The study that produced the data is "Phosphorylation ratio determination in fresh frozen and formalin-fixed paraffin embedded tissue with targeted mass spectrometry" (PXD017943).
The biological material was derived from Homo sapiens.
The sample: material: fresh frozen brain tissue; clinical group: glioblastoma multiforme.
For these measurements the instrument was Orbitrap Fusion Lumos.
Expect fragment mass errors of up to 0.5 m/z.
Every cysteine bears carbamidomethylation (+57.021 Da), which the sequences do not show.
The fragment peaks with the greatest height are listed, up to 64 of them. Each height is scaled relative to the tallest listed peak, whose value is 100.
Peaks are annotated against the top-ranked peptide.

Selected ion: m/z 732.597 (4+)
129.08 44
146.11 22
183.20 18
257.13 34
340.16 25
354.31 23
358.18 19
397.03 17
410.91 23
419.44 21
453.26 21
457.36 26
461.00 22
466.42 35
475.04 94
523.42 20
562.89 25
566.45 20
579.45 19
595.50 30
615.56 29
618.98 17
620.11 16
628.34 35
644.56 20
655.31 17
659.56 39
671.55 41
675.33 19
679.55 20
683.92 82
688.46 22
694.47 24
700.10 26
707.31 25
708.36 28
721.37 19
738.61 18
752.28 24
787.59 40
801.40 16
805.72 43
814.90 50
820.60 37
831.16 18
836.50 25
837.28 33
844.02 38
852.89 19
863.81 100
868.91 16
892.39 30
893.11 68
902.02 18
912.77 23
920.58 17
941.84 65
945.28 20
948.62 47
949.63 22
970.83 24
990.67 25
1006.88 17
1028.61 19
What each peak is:
* 354.31 = b7++
* 410.91 = b8++ or b12+++
* 475.04 = b9++
* 523.42 = b10++ or y12-H2O+++
* 615.56 = b12++
* 628.34 = y15+++ or y16-H3PO4+++
* 707.31 = b7+
* 708.36 = precursor-H3PO4++++
* 721.37 = b14++
* 820.60 = b8+
* 836.50 = y14-H3PO4++
* 892.39 = y7-H3PO4+
* 893.11 = y15-H3PO4++
* 941.84 = y15++
* 948.62 = b9+
* 949.63 = b9+ isotope
* 990.67 = y16++
* 1028.61 = b10-NH3+
Best candidate: KLAAGHELQPLAIVDQRPS[Phospho]S[Phospho]RASS[Phospho]R (40%); KLAAGHELQPLAIVDQRPS[Phospho]SRAS[Phospho]S[Phospho]R (25%); KLAAGHELQPLAIVDQRPSS[Phospho]RAS[Phospho]S[Phospho]R (15%); KLAAGHELQPLAIVDQRPS[Phospho]S[Phospho]RAS[Phospho]SR (10%)
Protein match: Gap junction alpha-1 protein (GJA1, P17302); Observed mass: 2926.359 Da